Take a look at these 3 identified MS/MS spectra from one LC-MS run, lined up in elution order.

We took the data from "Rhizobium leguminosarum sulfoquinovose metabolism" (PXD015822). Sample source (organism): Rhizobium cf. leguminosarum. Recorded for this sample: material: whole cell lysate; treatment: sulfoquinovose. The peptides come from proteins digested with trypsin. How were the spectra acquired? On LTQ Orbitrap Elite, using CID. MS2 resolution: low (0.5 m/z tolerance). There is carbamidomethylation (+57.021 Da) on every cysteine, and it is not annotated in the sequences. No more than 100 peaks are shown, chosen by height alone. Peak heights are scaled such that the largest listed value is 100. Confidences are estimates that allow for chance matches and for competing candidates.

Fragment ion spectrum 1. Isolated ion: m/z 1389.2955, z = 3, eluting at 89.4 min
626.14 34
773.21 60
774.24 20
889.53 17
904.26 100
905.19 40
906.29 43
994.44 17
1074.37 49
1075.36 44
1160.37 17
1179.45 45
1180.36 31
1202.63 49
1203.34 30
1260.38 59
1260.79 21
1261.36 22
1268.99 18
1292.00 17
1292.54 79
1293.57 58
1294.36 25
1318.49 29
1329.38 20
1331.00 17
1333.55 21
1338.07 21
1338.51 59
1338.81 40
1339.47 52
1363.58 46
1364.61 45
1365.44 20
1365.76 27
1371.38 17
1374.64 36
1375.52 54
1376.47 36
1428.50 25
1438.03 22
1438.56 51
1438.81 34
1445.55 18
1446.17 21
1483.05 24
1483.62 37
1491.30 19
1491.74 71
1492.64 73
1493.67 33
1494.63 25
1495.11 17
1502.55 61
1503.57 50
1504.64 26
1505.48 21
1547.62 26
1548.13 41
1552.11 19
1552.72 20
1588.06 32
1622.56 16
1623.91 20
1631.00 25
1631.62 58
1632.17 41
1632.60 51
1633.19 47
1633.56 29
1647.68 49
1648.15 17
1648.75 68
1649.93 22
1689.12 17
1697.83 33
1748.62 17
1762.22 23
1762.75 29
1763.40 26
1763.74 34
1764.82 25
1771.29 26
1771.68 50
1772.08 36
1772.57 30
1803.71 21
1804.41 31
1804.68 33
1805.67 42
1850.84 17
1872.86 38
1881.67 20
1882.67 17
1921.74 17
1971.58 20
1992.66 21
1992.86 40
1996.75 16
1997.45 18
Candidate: IDVLLHSQSADIAQGVDSAADQQGDEGAGDQGIMFGYACR
Est. probability: 90%
Peak identities: 626.14 y(5), 773.21 y(6), 904.26 y(7), 1074.37 y(9), 1374.64 y(12), 1445.55 y(13), 1502.55 y(14), 1631.62 y(15), 1803.71 y(17), 1202.63 y(23)^2, 1260.38 y(24)^2, 1338.51 y(26)^2, 1438.03 y(28)^2, 1552.11 y(30)^2, 906.29 b(8), 1179.45 b(11), 1292.54 b(12), 1363.58 b(13), 1491.74 b(14), 1647.68 b(16), 1762.75 b(17), 1483.05 b(30)^2, 1632.17 b(33)^2, 1771.29 b(35)^2, 1996.75 b(39)^2, 1428.50 y(13)-17 or y(28)-18^2, 1762.22 b(35)-17^2 or b(35)-18^2, 774.24 y(6)+i, 905.19 y(7)+i, 1180.36 b(11)+i, 1293.57 b(12)+i, 1364.61 b(13)+i, 1492.64 b(14)+i, 1503.57 y(14)+i

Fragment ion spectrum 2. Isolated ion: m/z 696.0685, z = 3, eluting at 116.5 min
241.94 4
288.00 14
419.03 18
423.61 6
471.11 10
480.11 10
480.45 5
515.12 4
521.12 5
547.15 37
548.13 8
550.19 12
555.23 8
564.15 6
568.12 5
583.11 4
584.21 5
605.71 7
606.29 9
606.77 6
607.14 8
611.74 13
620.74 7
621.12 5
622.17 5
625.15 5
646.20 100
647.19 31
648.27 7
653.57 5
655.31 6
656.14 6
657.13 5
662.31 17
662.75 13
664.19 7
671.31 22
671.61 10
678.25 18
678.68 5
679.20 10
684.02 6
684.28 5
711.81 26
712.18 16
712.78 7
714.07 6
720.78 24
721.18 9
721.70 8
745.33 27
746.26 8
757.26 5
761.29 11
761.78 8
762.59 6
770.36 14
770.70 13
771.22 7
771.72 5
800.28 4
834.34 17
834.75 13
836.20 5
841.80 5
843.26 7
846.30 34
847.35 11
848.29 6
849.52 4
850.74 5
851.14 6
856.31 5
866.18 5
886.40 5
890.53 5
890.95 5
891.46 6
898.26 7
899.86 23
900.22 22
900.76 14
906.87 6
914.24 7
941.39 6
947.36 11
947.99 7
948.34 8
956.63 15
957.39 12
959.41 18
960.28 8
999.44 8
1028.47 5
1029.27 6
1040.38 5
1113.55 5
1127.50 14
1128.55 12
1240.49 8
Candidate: LKEGVTATDLVLTVVQMLR
Est. probability: 99%
Peak identities: 288.00 y(2), 419.03 y(3), 547.15 y(4), 646.20 y(5), 745.33 y(6), 846.30 y(7), 959.41 y(8), 480.11 y(8)^2, 241.94 b(2), 800.28 b(8), 1028.47 b(10), 1127.50 b(11), 564.15 b(11)^2, 1240.49 b(12), 620.74 b(12)^2, 671.61 b(13)^2, 770.36 b(15)^2, 834.34 b(16)^2, 899.86 b(17)^2, 956.63 b(18)^2, 941.39 y(8)-18, 555.23 b(11)-18^2, 611.74 b(12)-18^2, 662.31 b(13)-18^2, 711.81 b(14)-18^2, 761.29 b(15)-18^2, 947.36 b(18)-18^2, 720.78 b(14)^2 or y(13)-18^2, 548.13 y(4)+i, 647.19 y(5)+i, 746.26 y(6)+i, 847.35 y(7)+i, 960.28 y(8)+i, 1128.55 b(11)+i

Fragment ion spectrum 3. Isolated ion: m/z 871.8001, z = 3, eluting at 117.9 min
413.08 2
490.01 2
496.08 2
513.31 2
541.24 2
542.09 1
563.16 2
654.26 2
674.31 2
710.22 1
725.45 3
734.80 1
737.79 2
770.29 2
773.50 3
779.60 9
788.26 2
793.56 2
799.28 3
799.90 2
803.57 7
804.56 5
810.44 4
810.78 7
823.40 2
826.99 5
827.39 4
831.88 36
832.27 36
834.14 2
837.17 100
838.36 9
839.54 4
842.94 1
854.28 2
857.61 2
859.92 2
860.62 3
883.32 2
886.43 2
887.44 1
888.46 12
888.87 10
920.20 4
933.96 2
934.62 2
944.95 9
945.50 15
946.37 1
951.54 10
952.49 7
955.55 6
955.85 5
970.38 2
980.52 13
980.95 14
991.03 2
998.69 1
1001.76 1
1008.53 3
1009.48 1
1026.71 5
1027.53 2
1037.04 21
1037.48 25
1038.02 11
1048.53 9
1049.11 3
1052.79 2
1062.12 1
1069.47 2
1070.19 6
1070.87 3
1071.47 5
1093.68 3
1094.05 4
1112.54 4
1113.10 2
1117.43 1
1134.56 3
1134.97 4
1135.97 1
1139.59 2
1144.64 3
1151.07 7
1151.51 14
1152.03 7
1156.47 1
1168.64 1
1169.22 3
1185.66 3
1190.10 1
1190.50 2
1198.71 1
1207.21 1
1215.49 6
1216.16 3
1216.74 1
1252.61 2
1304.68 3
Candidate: ALQDIIAILGMDELSEEDKIAVAR
Est. probability: 99%
Peak identities: 803.57 y(14)^2, 831.88 y(15)^2, 888.46 y(16)^2, 944.95 y(17)^2, 980.95 y(18)^2, 1037.48 y(19)^2, 1093.68 y(20)^2, 1151.51 y(21)^2, 725.45 b(7), 951.54 b(9), 1008.53 b(10), 1139.59 b(11), 952.49 b(9)+i, 1009.48 b(10)+i